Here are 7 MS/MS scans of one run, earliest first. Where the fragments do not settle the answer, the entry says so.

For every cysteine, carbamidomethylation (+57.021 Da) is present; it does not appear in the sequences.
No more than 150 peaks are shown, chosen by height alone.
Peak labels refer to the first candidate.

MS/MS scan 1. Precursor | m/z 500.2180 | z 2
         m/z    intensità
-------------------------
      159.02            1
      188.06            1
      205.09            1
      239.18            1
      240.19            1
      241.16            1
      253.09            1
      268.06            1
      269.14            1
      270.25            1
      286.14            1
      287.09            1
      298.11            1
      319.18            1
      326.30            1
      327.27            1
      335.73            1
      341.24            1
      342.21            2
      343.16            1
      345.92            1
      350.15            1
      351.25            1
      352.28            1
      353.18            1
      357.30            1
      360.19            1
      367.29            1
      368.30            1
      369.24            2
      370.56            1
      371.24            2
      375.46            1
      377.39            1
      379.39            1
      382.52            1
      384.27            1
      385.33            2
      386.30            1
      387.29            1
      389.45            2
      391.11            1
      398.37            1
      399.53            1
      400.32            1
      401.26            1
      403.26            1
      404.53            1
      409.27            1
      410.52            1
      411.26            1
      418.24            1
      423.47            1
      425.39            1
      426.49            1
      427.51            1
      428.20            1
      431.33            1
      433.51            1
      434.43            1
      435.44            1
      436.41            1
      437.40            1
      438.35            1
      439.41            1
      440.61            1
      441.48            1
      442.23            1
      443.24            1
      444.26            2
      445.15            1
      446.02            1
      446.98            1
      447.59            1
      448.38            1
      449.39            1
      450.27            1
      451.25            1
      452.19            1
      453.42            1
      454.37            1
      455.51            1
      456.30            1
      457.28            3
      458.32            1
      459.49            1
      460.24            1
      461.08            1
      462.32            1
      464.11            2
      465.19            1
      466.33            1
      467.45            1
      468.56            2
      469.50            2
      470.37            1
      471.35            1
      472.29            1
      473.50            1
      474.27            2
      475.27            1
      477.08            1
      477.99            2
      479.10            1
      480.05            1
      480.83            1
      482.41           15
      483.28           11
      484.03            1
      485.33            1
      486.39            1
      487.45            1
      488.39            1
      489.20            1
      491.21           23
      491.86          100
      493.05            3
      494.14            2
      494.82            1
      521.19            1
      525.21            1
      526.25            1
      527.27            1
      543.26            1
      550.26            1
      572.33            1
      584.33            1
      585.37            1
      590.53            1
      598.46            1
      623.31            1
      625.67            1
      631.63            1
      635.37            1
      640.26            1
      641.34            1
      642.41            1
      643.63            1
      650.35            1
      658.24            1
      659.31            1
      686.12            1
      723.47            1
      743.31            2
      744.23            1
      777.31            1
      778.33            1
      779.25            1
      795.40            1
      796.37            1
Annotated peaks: 457.28 = y3 +DHW; 743.31 = y6 +GND; 491.21 = parent-H2O^2; 458.32 = y3+i; 744.23 = y6+i
Peptide: QKGNDDHW
Assignment confidence: 95%
Mods: none | Calculated monoisotopic mass: 998.4206 Da | Cleavages seen: 2 of 7 | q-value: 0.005 | Protein's organism: Homo sapiens

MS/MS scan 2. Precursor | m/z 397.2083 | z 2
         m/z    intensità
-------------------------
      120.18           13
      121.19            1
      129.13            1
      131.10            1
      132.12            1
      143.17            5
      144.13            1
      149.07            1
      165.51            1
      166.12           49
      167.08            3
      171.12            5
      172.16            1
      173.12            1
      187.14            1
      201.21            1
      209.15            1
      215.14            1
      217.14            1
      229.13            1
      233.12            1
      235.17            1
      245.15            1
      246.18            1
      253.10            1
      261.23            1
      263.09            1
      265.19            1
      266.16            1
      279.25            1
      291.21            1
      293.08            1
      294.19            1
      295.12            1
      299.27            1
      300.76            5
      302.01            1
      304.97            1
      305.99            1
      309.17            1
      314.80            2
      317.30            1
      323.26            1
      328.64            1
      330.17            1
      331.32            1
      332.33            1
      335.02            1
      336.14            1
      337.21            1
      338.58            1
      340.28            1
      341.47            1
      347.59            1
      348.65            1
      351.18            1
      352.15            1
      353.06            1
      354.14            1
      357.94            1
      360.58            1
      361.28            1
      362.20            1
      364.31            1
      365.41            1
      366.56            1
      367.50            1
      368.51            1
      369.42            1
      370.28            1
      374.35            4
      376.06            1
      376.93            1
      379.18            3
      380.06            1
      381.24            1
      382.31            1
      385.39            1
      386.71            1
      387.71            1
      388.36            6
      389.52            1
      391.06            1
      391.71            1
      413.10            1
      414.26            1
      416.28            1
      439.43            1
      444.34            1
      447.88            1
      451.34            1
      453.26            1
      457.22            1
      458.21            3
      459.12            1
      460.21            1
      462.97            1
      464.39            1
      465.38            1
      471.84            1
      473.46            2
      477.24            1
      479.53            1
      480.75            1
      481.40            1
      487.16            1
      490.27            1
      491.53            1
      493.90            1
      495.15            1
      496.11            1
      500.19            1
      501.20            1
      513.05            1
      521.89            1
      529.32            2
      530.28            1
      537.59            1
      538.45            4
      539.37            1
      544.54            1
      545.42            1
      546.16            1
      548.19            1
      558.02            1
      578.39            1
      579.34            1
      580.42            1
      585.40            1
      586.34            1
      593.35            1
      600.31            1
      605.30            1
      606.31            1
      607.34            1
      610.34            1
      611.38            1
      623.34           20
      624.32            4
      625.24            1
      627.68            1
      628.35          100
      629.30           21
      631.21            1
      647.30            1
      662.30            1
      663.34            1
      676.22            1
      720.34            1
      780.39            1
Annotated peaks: 166.12 = y1 +F; 623.34 = y5; 171.12 = b2 +GI; 628.35 = b6; 143.17 = a2; 388.36 = parent-H2O^2; 120.18 = immonium F; 624.32 = y5+i; 629.30 = b6+i
Peptide: GIKDDVF
Assignment confidence: 70%

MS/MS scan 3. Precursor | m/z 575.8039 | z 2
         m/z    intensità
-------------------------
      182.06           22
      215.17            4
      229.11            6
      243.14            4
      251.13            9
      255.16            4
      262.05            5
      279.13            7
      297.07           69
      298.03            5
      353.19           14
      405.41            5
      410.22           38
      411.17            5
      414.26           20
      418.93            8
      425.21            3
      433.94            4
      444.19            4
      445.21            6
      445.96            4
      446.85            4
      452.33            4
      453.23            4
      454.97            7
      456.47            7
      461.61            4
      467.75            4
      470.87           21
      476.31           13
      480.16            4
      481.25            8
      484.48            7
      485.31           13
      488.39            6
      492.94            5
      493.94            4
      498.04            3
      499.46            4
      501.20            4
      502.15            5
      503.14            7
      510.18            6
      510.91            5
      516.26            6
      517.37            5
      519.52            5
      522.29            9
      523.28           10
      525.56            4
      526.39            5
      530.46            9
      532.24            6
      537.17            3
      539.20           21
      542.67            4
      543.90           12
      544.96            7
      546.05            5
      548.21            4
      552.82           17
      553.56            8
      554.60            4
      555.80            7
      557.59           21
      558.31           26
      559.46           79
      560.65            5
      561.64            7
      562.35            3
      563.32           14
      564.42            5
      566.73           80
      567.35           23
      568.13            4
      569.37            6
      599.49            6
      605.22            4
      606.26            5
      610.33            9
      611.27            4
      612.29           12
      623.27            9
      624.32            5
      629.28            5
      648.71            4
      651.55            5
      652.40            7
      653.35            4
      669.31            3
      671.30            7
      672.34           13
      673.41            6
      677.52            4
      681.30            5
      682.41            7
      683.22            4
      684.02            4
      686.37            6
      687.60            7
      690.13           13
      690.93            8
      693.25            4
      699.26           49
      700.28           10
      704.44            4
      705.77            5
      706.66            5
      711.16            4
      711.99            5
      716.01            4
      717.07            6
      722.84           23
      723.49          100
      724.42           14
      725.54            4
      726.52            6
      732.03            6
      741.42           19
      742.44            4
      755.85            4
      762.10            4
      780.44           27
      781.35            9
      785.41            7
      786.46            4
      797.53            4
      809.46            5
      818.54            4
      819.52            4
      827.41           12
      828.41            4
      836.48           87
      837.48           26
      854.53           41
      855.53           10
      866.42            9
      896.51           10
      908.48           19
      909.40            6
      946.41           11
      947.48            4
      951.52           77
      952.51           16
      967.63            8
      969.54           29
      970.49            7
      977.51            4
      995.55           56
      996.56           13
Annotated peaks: 182.06 = y1 +Y; 297.07 = y2 +D; 410.22 = y3 +L; 523.28 = y4 +L; 652.40 = y5 +E; 780.44 = y6 +K; 908.48 = y7 +Q; 243.14 = b2 +EI; 741.42 = b6; 854.53 = b7 +L; 969.54 = b8 +D; 279.13 = y2-H2O; 353.19 = b3-H2O; 481.25 = b4-H2O; 610.33 = b5-H2O; 723.49 = b6-H2O; 836.48 = b7-H2O; 951.52 = b8-H2O; 215.17 = a2; 566.73 = parent-H2O^2; 411.17 = y3+i; 653.35 = y5+i; 742.44 = b6+i; 781.35 = y6+i; 855.53 = b7+i; 909.40 = y7+i; 970.49 = b8+i
Peptide: EIQKELLDY
Assignment confidence: 99%
Mods: none | Calculated monoisotopic mass: 1149.5918 Da | Cleavages seen: 7 of 8 | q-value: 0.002 | Protein's organism: Homo sapiens

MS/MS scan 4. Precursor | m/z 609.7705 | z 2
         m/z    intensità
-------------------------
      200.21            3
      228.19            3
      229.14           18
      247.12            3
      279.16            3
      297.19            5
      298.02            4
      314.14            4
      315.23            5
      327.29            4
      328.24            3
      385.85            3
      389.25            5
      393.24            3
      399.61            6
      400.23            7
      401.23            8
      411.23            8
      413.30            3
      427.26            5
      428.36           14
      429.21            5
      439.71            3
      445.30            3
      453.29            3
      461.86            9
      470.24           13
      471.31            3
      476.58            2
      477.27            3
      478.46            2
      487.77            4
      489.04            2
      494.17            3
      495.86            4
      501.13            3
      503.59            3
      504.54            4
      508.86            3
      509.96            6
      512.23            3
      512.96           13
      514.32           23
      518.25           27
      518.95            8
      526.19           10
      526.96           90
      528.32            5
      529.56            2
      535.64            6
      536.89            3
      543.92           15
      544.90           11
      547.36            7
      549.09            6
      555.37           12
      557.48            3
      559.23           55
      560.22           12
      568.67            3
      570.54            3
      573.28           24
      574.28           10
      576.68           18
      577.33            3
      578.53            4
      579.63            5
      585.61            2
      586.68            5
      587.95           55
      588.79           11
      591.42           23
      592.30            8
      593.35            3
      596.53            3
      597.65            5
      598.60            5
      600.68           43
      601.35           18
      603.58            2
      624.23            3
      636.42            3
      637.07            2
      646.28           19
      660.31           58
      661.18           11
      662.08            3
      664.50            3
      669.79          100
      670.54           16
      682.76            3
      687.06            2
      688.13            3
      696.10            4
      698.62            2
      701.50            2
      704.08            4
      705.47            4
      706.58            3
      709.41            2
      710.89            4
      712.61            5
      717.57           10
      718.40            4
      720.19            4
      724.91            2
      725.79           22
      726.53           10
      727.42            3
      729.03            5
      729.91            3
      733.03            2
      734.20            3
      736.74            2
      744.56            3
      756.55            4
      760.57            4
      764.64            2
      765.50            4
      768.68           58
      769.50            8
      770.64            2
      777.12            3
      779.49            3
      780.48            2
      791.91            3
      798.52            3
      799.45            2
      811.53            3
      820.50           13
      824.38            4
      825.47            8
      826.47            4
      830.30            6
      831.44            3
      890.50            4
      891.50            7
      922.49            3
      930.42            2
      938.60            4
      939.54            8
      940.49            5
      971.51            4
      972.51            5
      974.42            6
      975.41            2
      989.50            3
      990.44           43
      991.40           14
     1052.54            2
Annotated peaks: 229.14 = y2 +PL; 389.25 = y3 +C; 573.28 = y5 +PS; 660.31 = y6 +S; 974.42 = y9 +PGC; 559.23 = b5; 646.28 = b6 +S; 830.30 = b8 +PS; 990.44 = b9 +C; 600.68 = parent-H2O^2; 560.22 = b5+i; 574.28 = y5+i; 661.18 = y6+i; 831.44 = b8+i; 975.41 = y9+i; 991.40 = b9+i
Peptide: MLPGCSPSCPL
Assignment confidence: 95%
Mods: only the fixed ones | Calculated monoisotopic mass: 1217.5243 Da | Cleavages seen: 5 of 10 | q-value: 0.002 | Protein's organism: Homo sapiens

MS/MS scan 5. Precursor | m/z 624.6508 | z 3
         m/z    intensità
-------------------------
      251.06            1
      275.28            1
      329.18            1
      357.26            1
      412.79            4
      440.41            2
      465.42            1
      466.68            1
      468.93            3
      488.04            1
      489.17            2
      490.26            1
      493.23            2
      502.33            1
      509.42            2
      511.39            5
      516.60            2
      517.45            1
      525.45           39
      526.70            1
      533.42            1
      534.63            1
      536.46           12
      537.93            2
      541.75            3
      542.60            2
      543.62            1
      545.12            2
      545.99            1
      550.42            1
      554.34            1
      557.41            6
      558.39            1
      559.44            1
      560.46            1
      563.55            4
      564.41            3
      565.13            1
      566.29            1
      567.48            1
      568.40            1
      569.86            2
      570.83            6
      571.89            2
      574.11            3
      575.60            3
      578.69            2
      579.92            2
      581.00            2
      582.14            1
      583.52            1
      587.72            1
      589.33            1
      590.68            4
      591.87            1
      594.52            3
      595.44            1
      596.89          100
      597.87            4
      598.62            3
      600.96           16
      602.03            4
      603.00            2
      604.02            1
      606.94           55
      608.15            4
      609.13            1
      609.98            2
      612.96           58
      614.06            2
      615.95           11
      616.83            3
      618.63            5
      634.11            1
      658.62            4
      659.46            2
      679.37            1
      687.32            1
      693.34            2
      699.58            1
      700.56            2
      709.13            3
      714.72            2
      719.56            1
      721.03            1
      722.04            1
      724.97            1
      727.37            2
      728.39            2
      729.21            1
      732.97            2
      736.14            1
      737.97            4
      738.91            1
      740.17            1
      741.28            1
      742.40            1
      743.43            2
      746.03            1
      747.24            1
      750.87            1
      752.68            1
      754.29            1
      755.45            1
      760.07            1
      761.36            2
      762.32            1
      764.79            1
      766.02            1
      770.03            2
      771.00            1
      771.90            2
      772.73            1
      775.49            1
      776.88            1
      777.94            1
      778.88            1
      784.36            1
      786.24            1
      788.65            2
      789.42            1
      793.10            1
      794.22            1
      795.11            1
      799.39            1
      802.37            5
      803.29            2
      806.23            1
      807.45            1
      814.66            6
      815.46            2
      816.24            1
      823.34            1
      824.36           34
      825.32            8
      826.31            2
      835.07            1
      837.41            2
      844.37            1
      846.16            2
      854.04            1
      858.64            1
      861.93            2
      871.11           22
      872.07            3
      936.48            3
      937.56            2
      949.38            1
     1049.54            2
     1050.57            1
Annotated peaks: -
Peptide: not identified

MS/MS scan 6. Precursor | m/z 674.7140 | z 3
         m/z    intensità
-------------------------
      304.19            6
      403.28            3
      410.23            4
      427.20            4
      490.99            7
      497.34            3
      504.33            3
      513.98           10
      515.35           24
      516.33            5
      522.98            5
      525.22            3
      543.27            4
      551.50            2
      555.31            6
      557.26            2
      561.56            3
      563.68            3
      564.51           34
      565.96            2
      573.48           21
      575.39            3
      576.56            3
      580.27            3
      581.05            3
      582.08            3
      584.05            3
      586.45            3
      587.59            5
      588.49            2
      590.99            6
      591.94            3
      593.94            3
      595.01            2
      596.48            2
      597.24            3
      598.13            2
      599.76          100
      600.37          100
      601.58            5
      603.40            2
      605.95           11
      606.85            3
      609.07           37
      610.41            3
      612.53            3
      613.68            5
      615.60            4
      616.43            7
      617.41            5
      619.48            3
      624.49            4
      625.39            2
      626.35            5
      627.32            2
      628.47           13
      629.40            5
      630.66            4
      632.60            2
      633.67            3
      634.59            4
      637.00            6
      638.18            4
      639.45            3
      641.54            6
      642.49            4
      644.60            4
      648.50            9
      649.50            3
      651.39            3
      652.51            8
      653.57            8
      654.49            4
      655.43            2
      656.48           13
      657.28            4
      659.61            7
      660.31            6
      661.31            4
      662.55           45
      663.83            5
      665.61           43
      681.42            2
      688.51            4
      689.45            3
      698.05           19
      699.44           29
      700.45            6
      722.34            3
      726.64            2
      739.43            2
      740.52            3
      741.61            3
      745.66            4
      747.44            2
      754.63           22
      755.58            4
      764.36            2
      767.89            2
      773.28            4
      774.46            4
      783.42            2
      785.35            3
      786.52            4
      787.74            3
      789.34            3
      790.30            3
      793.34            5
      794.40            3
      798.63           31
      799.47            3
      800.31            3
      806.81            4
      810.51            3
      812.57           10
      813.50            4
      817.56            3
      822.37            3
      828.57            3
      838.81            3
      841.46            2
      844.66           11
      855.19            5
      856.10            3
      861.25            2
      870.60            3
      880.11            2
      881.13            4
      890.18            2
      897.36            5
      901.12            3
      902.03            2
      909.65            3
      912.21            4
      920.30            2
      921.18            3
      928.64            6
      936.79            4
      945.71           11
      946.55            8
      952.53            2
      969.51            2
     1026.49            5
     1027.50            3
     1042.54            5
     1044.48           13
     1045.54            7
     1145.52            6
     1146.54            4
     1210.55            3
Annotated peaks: 515.35 = y5; 628.47 = y6 +I; 699.44 = y7 +A; 812.57 = y8 +I; 798.63 = y16^2; 1042.54 = b11; 605.95 = b13^2 +PA; 662.55 = b14^2 +I; 698.05 = b15^2 +A; 754.63 = b16^2 +I; 653.57 = b14-H2O^2; 516.33 = y5+i; 629.40 = y6+i; 700.45 = y7+i; 813.50 = y8+i
Peptide: AGANISGDLKDPAIAIPKGTL
Assignment confidence: 99%
Mods: none | Calculated monoisotopic mass: 2021.1157 Da | Cleavages seen: 6 of 20 | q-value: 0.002 | Protein's organism: Homo sapiens

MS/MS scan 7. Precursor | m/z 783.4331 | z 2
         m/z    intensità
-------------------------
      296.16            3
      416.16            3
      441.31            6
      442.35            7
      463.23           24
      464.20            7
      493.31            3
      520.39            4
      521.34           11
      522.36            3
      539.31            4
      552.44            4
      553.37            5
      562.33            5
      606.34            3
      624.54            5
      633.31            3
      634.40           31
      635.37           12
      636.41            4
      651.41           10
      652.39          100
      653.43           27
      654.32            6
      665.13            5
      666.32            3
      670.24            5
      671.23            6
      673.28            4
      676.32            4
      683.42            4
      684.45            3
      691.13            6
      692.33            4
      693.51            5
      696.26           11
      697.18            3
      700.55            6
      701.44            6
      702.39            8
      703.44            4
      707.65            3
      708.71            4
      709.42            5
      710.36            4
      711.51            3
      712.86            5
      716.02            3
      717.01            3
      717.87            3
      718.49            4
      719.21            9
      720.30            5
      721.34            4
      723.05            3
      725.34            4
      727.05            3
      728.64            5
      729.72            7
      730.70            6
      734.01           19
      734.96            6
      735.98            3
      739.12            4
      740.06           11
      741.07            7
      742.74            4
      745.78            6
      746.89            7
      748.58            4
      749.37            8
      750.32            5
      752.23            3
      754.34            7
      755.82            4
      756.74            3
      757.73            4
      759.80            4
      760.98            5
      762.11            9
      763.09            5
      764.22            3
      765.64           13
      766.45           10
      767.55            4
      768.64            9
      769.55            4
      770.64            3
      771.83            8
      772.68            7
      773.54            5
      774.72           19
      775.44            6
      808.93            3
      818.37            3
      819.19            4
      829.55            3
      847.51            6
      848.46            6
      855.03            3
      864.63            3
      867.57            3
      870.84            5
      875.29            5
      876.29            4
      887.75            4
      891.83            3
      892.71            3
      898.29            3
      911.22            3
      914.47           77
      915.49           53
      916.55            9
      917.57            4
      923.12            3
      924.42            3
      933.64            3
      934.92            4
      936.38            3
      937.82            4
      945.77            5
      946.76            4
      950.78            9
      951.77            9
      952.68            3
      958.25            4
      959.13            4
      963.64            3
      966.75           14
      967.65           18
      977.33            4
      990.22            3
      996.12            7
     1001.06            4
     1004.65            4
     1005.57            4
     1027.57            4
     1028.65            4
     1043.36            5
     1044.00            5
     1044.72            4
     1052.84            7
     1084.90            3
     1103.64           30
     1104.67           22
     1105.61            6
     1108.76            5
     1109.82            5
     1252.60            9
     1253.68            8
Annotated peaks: 463.23 = y4; 562.33 = y5 +V; 633.31 = y6 +A; 914.47 = y9 +PPS; 1027.57 = y10 +L; 1252.60 = y12 +PQ; 539.31 = b5; 652.39 = b6 +L; 749.37 = b7 +P; 1004.65 = b10 +PSA; 1103.64 = b11 +V; 702.39 = y7-H2O; 296.16 = b3-H2O; 521.34 = b5-H2O; 634.40 = b6-H2O; 774.72 = parent-H2O^2; 464.20 = y4+i; 653.43 = b6+i; 703.44 = y7-H2O+i; 750.32 = b7+i; 915.49 = y9+i; 1028.65 = y10+i; 1104.67 = b11+i
Peptide: ISLPQLPPSAVPAEF
Assignment confidence: 99%
Mods: none | Calculated monoisotopic mass: 1564.8501 Da | Cleavages seen: 7 of 14 | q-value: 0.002 | Protein's organism: Homo sapiens

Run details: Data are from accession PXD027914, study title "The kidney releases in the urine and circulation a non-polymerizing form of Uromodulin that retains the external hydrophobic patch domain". The sample was prepared from Homo sapiens. Sample conditions: method: Orbitrap Fusion Lumos, chymotrypsin digest, CID. Proteins were digested with chymotrypsin. The method of fragmentation was CID. Low-resolution MS/MS; allow 0.5 m/z on fragment masses.